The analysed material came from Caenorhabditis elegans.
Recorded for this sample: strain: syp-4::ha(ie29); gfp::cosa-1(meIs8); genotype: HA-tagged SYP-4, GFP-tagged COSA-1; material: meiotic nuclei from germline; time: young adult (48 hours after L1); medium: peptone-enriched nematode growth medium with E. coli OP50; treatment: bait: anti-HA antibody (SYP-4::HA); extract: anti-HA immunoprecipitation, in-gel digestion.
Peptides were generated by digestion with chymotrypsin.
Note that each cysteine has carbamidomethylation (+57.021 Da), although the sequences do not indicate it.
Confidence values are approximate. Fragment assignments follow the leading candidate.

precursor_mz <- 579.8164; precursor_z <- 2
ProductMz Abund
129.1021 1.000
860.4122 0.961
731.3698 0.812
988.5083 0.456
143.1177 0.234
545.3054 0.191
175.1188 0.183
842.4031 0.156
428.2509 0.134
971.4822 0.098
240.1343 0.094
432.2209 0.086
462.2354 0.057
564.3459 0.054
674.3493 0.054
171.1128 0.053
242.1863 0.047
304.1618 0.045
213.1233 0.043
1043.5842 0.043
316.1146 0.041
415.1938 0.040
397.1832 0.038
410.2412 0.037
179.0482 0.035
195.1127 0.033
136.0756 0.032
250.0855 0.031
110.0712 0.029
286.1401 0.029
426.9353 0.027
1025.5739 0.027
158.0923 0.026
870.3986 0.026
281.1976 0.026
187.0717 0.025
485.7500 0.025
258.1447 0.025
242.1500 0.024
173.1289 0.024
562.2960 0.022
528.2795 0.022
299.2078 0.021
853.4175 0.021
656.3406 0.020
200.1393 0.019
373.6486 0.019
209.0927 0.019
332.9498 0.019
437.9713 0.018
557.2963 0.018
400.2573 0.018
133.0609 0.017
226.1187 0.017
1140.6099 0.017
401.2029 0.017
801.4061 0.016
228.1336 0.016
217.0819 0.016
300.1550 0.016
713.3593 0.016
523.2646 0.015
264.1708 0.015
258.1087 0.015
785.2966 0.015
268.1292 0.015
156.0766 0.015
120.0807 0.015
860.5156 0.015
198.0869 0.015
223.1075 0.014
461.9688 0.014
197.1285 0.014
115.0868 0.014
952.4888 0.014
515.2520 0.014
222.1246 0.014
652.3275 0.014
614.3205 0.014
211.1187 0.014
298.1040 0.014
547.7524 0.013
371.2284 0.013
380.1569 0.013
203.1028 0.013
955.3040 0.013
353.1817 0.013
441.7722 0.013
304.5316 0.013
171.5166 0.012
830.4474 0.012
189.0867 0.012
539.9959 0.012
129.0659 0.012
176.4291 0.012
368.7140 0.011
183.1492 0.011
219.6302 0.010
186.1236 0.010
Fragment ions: 175.1188 y1 +R; 304.1618 y2 +E; 432.2209 y3 +Q; 545.3054 y4 +I; 674.3493 y5 +E; 731.3698 y6 +G; 860.4122 y7 +E; 988.5083 y8 +K; 171.1128 b2 +GL; 299.2078 b3 +K; 428.2509 b4 +E; 614.3205 b6 +GE; 158.0923 y1-NH3; 415.1938 y3-NH3; 528.2795 y4-NH3; 656.3406 y5-H2O; 713.3593 y6-H2O; 842.4031 y7-H2O; 971.4822 y8-NH3; 485.7500 y8-H2O(2+); 281.1976 b3-H2O; 410.2412 b4-H2O; 143.1177 a2; 400.2573 a4; 187.0717 int EG; 240.1343 int KE-H2O; 242.1500 int IQ; 242.1863 int LK; 258.1087 int QE; 258.1447 int KE; 298.1040 int EGE-H2O; 300.1550 int GEI; 316.1146 int EGE; 371.2284 int LKE
First choice: GLKEGEIQER
Conf.: very likely, 90%
Modified residues: none
Formula: C48H83N15O18
Theoretical neutral mass: 1157.6041 Da
Matched intensity: 64%
Bonds covered: 8 of 9
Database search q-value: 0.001
Protein match: SPARC (ost-1, P34714)
Protein's organism: Caenorhabditis elegans
Neutral mass: 1157.618 Da